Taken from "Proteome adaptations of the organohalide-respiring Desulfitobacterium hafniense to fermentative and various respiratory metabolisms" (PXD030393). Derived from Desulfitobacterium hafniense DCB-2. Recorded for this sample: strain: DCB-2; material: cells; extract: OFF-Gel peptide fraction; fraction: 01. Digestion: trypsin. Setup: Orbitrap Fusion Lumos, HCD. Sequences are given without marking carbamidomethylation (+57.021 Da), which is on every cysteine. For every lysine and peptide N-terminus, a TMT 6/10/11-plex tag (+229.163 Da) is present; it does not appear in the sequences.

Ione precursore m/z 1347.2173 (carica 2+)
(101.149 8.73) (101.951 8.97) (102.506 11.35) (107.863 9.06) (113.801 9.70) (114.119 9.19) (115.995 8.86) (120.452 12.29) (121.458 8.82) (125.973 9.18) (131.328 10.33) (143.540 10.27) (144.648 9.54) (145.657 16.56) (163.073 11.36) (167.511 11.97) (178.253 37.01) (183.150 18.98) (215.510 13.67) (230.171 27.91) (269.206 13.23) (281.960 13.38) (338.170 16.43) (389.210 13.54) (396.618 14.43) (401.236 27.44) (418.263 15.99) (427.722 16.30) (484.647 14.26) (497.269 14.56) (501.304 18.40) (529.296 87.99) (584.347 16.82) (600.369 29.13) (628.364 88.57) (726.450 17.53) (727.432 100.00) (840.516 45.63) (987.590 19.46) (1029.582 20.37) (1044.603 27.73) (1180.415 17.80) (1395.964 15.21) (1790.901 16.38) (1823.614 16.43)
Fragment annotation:
intact tag 230.171
b2 401.236
a3 501.304
b3 529.296
a4 600.369
b4 628.364
y6 726.450
b5 727.432
b6 840.516
b7 987.590
y9-CH4SO 1029.582
b8 1044.603
Peptide call: GNQVVIFGLGQEEYGM(ox)PIEIVR [very likely, 90%]
PTMs: oxidation on M16
Molecular formula: C118[13C]4H194N29[15N]O36S
Theoretical neutral mass: 2692.4097 Da
Error: +3.8 ppm
Share of listed intensity explained: 53%
Bond coverage: 8 of 21